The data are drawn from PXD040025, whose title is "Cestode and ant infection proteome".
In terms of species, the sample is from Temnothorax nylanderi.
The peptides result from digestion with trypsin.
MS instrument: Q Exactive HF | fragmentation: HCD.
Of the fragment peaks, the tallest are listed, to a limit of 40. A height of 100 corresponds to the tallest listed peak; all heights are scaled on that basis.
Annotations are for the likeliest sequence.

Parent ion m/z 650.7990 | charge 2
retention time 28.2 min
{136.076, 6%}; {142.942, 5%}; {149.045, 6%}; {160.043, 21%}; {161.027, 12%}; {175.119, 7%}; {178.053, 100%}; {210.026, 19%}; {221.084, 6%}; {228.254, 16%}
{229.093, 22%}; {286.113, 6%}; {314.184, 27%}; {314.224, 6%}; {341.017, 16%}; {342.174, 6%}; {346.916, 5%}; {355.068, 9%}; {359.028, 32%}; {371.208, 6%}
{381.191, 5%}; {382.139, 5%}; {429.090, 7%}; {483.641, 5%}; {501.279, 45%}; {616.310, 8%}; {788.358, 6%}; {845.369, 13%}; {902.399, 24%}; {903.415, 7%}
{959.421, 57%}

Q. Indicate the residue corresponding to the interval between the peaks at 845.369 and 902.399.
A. Between the peaks lies a gap of 57.030, matching glycine (G), for which the residue mass is 57.021.

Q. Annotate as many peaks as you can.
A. 175.119 is y1 +R, 501.279 is y5, 616.310 is y6 +D, 788.358 is y8 +GD, 845.369 is y9 +G, 902.399 is y10 +G, 959.421 is y11 +G, 229.093 is b4, 342.174 is b5 +L, 381.191 is b6-H2O, 314.184 is a5

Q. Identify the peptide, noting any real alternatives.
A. GGGGLGGGGDDPTGAR (prob. 99%)

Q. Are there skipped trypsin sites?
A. None were missed.

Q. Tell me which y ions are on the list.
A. y1, y5, y6, y8, y9, y10 and y11.

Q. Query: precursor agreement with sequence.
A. Theory gives m/z 650.7975; the error is then +2.4 ppm.

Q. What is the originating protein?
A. AP-2 complex subunit mu (LOC112456154, A0A6J1PYH9, Temnothorax curvispinosus), residues 227 to 242; the same sequence is also encoded elsewhere (other genes: 1).